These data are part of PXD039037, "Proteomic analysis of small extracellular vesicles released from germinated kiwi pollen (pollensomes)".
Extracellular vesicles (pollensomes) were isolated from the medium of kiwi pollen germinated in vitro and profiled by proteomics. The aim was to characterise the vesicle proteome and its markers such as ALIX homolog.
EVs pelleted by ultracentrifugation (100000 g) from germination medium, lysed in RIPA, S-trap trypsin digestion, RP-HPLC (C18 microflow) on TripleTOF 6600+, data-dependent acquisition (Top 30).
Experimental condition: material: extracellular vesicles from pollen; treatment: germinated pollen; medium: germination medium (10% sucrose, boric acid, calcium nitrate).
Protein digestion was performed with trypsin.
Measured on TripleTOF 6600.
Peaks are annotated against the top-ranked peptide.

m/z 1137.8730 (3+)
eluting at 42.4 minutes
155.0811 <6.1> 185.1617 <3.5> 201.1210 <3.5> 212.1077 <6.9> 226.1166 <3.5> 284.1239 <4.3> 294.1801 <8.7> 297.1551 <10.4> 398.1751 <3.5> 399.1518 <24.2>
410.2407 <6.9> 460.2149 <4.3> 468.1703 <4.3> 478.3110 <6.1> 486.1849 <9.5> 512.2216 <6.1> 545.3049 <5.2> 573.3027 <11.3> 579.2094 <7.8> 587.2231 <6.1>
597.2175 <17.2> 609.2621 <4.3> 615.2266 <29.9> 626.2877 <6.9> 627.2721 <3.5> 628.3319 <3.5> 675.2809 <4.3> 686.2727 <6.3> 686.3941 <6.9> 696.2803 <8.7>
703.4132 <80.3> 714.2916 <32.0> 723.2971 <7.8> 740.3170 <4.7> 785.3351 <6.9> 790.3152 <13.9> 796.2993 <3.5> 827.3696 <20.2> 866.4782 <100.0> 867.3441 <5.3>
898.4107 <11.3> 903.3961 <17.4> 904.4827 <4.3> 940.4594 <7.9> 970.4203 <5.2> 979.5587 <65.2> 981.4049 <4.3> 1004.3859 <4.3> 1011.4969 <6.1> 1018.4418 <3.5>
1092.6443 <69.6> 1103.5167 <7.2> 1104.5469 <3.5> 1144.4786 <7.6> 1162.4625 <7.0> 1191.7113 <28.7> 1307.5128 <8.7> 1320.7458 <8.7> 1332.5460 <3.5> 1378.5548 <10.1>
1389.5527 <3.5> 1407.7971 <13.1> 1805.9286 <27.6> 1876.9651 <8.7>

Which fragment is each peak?
155.0811 [internal-PG], 201.1210 [a2], 226.1166 [internal-PQ], 284.1239 [internal-PGE], 294.1801 [y2], 297.1551 [internal-QAP], 399.1518 [internal-PGED], 410.2407 [internal-PQAI], 460.2149 [internal-YPQA], 486.1849 [internal-PGEDS], 512.2216 [internal-PNWN], 609.2621 [b5-NH3], 615.2266 [internal-PGEDSE], 626.2877 [b5], 686.3941 [y6-NH3], 703.4132 [y6], 790.3152 [internal-PNWNYD], 866.4782 [y7], 903.3961 [b7], 979.5587 [y8], 1092.6443 [y9], 1144.4786 [b10-H2O], 1191.7113 [y10], 1320.7458 [y11], 1332.5460 [b12-H2O], 1389.5527 [b13-H2O], 1407.7971 [y12], 1805.9286 [y16], 1876.9651 [y17]

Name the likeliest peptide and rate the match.
1) DLPNWNYDGSSTGQAPGEDSEVIIYPQAIFK (very strong, 99%)